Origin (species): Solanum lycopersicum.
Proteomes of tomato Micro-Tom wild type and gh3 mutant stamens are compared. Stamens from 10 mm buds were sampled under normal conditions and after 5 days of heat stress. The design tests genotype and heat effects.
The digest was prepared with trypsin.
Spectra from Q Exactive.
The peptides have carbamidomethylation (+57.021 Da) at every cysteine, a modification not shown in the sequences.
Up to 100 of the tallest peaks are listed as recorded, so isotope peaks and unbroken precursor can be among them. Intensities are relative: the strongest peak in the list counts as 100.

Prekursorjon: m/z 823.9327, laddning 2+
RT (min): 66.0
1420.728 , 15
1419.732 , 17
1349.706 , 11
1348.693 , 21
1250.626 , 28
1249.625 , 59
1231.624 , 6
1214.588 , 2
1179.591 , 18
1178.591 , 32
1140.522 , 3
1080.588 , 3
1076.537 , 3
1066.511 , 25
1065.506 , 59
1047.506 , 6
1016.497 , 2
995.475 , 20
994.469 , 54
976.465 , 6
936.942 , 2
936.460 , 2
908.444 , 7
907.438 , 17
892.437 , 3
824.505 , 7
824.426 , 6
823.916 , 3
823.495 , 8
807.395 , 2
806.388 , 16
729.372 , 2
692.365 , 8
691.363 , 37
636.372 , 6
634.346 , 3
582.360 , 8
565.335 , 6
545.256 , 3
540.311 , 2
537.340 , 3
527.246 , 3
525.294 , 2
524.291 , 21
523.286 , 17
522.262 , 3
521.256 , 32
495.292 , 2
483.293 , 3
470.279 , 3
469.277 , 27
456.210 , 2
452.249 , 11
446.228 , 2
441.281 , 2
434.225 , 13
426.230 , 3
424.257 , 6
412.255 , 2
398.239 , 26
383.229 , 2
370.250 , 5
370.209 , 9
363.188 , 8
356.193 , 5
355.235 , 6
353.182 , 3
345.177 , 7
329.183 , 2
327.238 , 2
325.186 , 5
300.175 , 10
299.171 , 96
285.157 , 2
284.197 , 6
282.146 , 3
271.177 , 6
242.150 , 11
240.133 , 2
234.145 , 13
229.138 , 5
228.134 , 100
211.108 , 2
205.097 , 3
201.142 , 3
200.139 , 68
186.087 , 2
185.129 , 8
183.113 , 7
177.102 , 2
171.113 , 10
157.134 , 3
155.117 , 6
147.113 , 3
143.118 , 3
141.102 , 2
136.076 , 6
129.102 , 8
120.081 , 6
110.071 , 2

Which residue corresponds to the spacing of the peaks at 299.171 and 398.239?
Taking the difference yields 99.068, in agreement with valine (V), residue mass 99.068.

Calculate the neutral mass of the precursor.
1645.851 Da; that is (m/z − 1.00728) times 2.

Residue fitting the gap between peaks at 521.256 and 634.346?
Between the peaks lies a gap of 113.090, matching leucine or isoleucine (L/I), for which the residue mass is 113.084.

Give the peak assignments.
y1 at 147.11 | y2 at 234.15 | y3 at 363.19 | y4 at 434.23 | y5 at 521.26 | y6 at 634.35 | y7 at 691.36 | y8 at 806.39 | y9 at 907.44 | y10 at 994.47 | y11 at 1065.51 | y12 at 1178.59 | y13 at 1249.63 | y14 at 1348.69 | y15 at 1419.73 | b2 at 228.13 | b3 at 299.17 | b4 at 398.24 | b5 at 469.28 | b6 at 582.36 | y1-H2O at 129.10 | y3-H2O at 345.18 | y10-H2O at 976.47 | y13-H2O at 1231.62 | b2-NH3 at 211.11 | b3-NH3 at 282.15 | b5-NH3 at 452.25 | b6-NH3 at 565.34 | b7-NH3 at 636.37 | a2 at 200.14 | a3 at 271.18 | a5 at 441.28 | internal AV-CO at 143.12 | internal IA-CO at 157.13 | internal AV at 171.11 | internal IA at 185.13 | internal AVA at 242.15 | internal IAV at 284.20 | internal GLSA at 329.18 | internal IAVA at 355.24 | a2 13C at 201.14 | b2 13C at 229.14 | b3 13C at 300.18 | b5 13C at 470.28 | y5 13C at 522.26 | y7 13C at 692.37 | y8 13C at 807.40 | y9 13C at 908.44 | y10 13C at 995.48 | y11 13C at 1066.51 | y12 13C at 1179.59 | y13 13C at 1250.63 | y14 13C at 1349.71 | y15 13C at 1420.73

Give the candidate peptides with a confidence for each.
NIAVALASTDGLSAESK (very high, 99%)

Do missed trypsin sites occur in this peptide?
Count: 0.

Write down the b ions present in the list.
b2, b3, b4, b5 and b6.